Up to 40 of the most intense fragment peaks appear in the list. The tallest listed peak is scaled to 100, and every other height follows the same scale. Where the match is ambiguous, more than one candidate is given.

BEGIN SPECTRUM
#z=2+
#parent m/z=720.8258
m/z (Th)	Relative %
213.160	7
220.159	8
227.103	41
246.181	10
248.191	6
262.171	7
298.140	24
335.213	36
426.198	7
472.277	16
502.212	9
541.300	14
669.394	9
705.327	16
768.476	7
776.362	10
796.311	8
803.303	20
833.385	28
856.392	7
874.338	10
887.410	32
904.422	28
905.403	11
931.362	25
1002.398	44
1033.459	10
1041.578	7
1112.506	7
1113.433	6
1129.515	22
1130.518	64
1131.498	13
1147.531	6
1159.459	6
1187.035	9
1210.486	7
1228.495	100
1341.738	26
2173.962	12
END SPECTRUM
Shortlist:
1. VLPEAGAGEDS[Phospho]PGR[Label:13C(6)] (99%)
Mods: phosphorylation on S11 and a heavy SILAC label on R14
Chemical formula: C50[13C]6H92N17O25P
Precursor mass error: -1.3 ppm
Matched intensity: 67%
Bond coverage: 7 of 13
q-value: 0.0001
Protein's organism: Homo sapiens
Measured neutral mass: 1439.637 Da
Order taken from the database: V1-L2, P3-E4, G8-D10, P12-R14
What each peak is:
mz,ion
213.160,b2
227.103,int. PE
298.140,int. PEA
335.213,y3
426.198,int. PEAGA
502.212,y4
705.327,y7-H3PO4
776.362,y8-H3PO4
803.303,y7
833.385,y9-H3PO4
874.338,y8
904.422,y10-H3PO4
931.362,y9
1002.398,y10
1033.459,y11-H3PO4
1113.433,y11-H2O
1130.518,y12-H3PO4
1210.486,y12-H2O
1228.495,y12

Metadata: The sample was prepared from Homo sapiens. Proteins were cut into peptides with trypsin. Spectrometer: Q Exactive HF-X. These are deconvoluted peaks, so an ion of higher charge, the precursor included, can appear at its 1+ m/z.